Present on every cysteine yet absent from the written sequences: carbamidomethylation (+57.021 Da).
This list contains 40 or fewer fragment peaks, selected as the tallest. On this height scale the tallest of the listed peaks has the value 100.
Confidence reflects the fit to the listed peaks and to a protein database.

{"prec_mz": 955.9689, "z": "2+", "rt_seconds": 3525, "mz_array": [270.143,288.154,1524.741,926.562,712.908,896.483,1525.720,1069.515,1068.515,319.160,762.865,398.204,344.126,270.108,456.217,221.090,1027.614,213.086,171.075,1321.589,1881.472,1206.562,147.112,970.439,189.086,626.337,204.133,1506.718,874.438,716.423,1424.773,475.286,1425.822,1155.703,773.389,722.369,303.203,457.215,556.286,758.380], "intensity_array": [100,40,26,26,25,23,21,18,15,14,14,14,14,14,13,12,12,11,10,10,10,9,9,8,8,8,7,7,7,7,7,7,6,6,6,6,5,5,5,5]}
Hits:
* STVVPDMIGHTFAVHN(+0.98)GK (confident, 99%)
Chemical formula: C84H131N23O26S
Explained intensity: 52%
Bonds covered: 10 of 17
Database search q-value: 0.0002
Source protein: Small ribosomal subunit protein uS19 (rpsS, A0A0K2G9L0)
Protein's organism: Nitrospira moscoviensis
Precursor neutral mass: 1909.923 Da
Residues the ladder does not order: S1-T2, P5-I8, G9-H10, F12-V14
Fragment annotation:
y1	147.112
y2	204.133
y3	319.160
y4	456.217
y7	773.389
y8	874.438
y10	1068.515
y14++	762.865
b2	189.086
b3	288.154
y14-H2O	1506.718
b2-H2O	171.075
b3-H2O	270.143
internal-PD	213.086
internal-PDM	344.126
internal-HTFA	457.215
y10 M+1	1069.515

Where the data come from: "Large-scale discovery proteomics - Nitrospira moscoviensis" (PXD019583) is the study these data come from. Derived from Nitrospira moscoviensis. The digest was prepared with trypsin. Analysis was carried out on Q Exactive.